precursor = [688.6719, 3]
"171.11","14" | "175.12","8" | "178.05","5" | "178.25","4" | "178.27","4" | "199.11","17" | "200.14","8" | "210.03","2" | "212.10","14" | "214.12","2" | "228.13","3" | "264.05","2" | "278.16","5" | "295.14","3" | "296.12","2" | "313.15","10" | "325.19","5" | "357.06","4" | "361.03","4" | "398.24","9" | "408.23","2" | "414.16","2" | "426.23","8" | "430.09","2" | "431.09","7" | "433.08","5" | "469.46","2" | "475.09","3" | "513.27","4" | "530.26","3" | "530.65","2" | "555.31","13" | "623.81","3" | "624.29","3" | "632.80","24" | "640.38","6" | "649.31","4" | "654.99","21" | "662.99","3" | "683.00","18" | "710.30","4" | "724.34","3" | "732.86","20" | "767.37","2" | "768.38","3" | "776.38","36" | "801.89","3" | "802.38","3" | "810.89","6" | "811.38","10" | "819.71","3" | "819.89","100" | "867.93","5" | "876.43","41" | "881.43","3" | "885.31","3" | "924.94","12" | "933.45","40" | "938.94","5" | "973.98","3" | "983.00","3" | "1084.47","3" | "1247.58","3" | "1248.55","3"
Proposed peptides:
* TPNLSSSLPC(cam)SHLDSHRR	high, 90%
Elemental formula: C84H138N30O29S
Precursor error: -1.4 ppm
Matched intensity: 81%
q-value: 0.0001
Protein match: Drebrin (Dbn1, Q9QXS6)
Location: 358-375
Protein's organism: Mus musculus
Order taken from the database: S7-L8, P9-D14, S15-R17
Matched peaks: 175.12 y(1), 555.31 y(4), 278.16 y(4)^2, 632.80 y(10)^2, 732.86 y(12)^2, 776.38 y(13)^2, 819.89 y(14)^2, 876.43 y(15)^2, 933.45 y(16)^2, 654.99 y(17)^3, 199.11 b(2), 313.15 b(3), 426.23 b(4), 513.27 b(5), 1247.58 y(10)-NH3, 624.29 y(10)-NH3^2, 724.34 y(12)-NH3^2, 767.37 y(13)-H2O^2, 810.89 y(14)-H2O^2, 811.38 y(14)-NH3^2, 867.93 y(15)-NH3^2, 924.94 y(16)-NH3^2, 295.14 b(3)-H2O, 296.12 b(3)-NH3, 408.23 b(4)-H2O, 171.11 a(2), 398.24 a(4), 683.00 precursor-NH3^3, 200.14 internal NL-CO, 212.10 internal PN, 228.13 internal NL, 325.19 internal PNL

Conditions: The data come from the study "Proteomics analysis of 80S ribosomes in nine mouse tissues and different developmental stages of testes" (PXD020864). This sample is of Mus musculus origin. Sample details: material: brain; time: adult; extract: 80S ribosome (monosome) proteins. The protease here was trypsin. Data were collected with HCD fragmentation on Orbitrap Fusion Lumos.